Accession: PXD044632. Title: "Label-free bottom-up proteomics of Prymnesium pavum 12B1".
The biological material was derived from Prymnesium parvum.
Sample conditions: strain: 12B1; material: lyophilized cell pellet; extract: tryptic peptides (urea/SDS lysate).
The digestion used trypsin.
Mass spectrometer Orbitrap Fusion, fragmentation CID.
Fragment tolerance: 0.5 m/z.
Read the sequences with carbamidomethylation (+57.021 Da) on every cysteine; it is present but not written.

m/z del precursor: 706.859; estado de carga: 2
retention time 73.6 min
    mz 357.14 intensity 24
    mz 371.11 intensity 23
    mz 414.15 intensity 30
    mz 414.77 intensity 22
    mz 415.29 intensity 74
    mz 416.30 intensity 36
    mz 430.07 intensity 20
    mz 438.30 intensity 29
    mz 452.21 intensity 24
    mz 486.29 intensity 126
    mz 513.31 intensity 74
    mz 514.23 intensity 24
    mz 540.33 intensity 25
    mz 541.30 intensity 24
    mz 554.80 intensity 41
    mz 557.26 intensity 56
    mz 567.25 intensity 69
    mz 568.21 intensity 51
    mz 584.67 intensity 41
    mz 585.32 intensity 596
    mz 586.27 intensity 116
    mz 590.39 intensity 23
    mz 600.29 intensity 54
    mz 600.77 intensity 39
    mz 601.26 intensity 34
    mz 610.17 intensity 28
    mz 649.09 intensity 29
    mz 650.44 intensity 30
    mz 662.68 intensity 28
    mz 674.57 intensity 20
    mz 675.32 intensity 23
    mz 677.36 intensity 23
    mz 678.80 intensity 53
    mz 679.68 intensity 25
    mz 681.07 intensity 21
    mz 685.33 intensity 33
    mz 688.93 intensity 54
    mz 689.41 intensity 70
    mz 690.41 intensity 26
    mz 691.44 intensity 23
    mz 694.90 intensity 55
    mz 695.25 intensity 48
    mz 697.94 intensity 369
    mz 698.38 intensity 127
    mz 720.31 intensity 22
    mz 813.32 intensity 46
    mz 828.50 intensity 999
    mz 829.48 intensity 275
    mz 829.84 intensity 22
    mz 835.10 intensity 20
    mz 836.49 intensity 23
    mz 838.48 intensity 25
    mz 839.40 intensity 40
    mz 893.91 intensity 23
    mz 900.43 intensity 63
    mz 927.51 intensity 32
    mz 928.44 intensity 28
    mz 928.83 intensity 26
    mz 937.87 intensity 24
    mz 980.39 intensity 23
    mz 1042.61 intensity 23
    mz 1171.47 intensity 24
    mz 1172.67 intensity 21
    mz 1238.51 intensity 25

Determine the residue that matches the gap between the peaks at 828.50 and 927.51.
The spacing of 99.01 matches valine (V), whose residue mass is 99.07.

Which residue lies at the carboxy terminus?
R (arginine).

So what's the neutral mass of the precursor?
It comes to 1411.703 Da, via (m/z − 1.00728) × 2.

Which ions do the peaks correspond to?
- b(4), 357.14
- y(7)^2, 414.77
- y(3), 416.30
- b(5), 486.29
- y(4), 513.31
- y(4) isotope, 514.23
- b(6)-H2O, 567.25
- b(6), 585.32
- y(5), 600.29
- precursor-H2O^2, 697.94
- b(8), 813.32
- y(7), 828.50
- y(7) isotope, 829.48
- b(9), 900.43
- y(8), 927.51

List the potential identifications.
AAVDEVPMSPLQR
ID confidence: firm
Next best: -

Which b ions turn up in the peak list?
b4, b5, b6, b8 and b9.

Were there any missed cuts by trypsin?
Missed cleavages: none.